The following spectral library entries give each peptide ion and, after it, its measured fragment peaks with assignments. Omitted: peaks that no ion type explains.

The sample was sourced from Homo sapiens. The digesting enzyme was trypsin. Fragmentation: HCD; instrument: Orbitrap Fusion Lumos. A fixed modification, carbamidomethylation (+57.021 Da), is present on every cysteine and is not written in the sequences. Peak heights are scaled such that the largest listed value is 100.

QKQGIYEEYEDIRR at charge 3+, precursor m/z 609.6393
[
• <136.076, 5> Imm-Y
• <175.119, 8> y1
• <222.656, 12> y3^2
• <239.150, 19> b2-H2O
• <240.134, 16> b2-NH3
• <368.193, 5> b3-NH3
• <426.222, 7> y6^2
• <444.304, 5> y3
• <490.743, 7> y7^2
• <555.265, 7> y8^2
• <566.953, 4> y13^3
• <603.635, 100> parent-H2O^3
• <636.797, 39> y9^2
• <693.338, 8> y10^2
• <721.849, 69> y11^2
• <776.873, 10> y12-H2O^2
• <777.366, 37> y12-NH3^2
• <785.878, 62> y12^2
• <849.926, 4> y13^2
]
Estimated confidence: very high, 99%

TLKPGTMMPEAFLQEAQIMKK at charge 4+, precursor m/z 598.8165
[
• <120.080, 19> Imm-F
• <129.102, 19> y1-H2O
• <187.144, 15> a2
• <199.107, 9> PE-CO internal
• <215.138, 7> b2
• <227.102, 17> PE internal
• <233.164, 28> FL-CO internal
• <261.159, 11> FL internal
• <298.139, 17> PEA internal
• <406.247, 7> y3
• <445.206, 17> PEAF internal
• <511.609, 24> y13^3
• <511.943, 26> y13^3 M+1
• <558.292, 9> PEAFL internal
• <653.859, 16> y11^2
• <711.378, 10> b7-H2O
• <718.381, 8> y12^2
• <718.885, 8> y12^2 M+1
• <729.396, 54> b7
• <766.910, 100> y13^2
• <847.469, 18> y7
• <860.436, 12> b8
• <975.528, 19> y8
• <1088.612, 14> y9
• <1235.680, 8> y10
• <1306.714, 9> y11
]
Estimated confidence: very high, 99%

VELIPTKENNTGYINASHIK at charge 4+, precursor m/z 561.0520
[
• <129.102, 25> y1-H2O
• <136.076, 39> Imm-Y
• <147.113, 18> y1
• <199.180, 55> LI-CO internal
• <201.123, 66> a2
• <215.139, 12> EL-CO internal
• <227.175, 16> LI internal
• <229.118, 100> b2
• <243.134, 17> EL internal
• <260.197, 12> y2
• <342.202, 58> b3
• <455.285, 11> b4
• <484.288, 14> y4
• <552.292, 16> y10^2
• <555.324, 22> y5
• <596.306, 35> y16^3
• <640.323, 31> b12-NH3^2
• <669.367, 76> y6
• <782.451, 37> y7
• <885.445, 15> y16-NH3^2
• <893.956, 83> y16^2
• <945.512, 13> y8
• <1002.535, 25> y9
]
Estimated confidence: very high, 99%

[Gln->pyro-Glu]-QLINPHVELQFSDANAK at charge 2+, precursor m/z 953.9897
[
• <120.081, 20> Imm-F
• <129.102, 29> y1-H2O
• <130.086, 24> y1-NH3
• <147.112, 37> y1
• <207.124, 20> PH-CO internal
• <218.150, 36> y2
• <228.134, 42> IN internal
• <235.119, 43> PH internal
• <332.193, 43> y3
• <338.208, 23> b3
• <403.230, 48> y4
• <452.250, 26> b4
• <605.289, 31> y6
• <658.363, 25> a6
• <679.837, 36> y12^2
• <686.363, 73> b6
• <728.365, 98> y13^2
• <728.866, 100> y13^2 M+1
• <752.359, 42> y7
• <757.434, 21> a7
• <785.430, 58> b7
• <880.415, 20> y8
• <914.471, 44> b8
• <945.469, 31> parent-NH3^2
• <945.972, 46> parent-NH3^2 M+1
• <993.500, 30> y9
• <1027.558, 22> b9
• <1028.561, 22> b9 M+1
• <1122.541, 94> y10
• <1155.616, 40> b10
• <1221.610, 78> y11
• <1358.667, 28> y12
• <1455.720, 22> y13
]
Estimated confidence: very high, 99%

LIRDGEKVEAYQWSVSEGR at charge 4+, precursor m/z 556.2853
[
• <136.076, 22> Imm-Y
• <159.092, 52> Imm-W
• <175.119, 6> y1
• <199.180, 6> a2
• <232.140, 19> y2
• <292.129, 5> YQ internal
• <361.183, 10> y3
• <383.277, 6> b3
• <447.264, 5> b8-H2O^2
• <448.215, 100> y4
• <520.790, 5> b9^2
• <547.283, 63> y5
• <634.315, 72> y6
• <637.841, 21> b11^2
• <684.364, 14> b6
• <692.864, 8> b12-H2O^2
• <693.358, 11> b12-NH3^2
• <701.870, 30> b12^2
• <794.910, 5> b13^2
• <812.462, 8> b7
• <820.394, 34> y7
• <829.420, 12> b14-H2O^2
• <838.424, 6> b14^2
• <1040.572, 7> b9
]
Estimated confidence: very high, 99%

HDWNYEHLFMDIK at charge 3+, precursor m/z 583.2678
[
• <110.071, 77> Imm-H
• <120.081, 11> Imm-F
• <129.102, 40> y1-H2O
• <130.086, 24> y1-NH3
• <136.075, 21> Imm-Y
• <147.113, 54> y1
• <242.186, 8> y2-H2O
• <253.093, 38> b2
• <260.196, 100> y2
• <261.159, 9> LF internal
• <394.142, 12> FMD internal
• <491.692, 80> b7^2
• <507.225, 9> LFMD internal
• <548.234, 41> b8^2
• <553.213, 20> b4
• <621.768, 23> b9^2
• <653.330, 25> y5
• <716.276, 13> b5
• <735.797, 8> b11-H2O^2
• <744.800, 90> b11^2
• <766.413, 23> y6
• <805.867, 10> y12^2
• <845.317, 51> b6
• <903.470, 16> y7
• <982.375, 15> b7
]
Estimated confidence: very high, 99%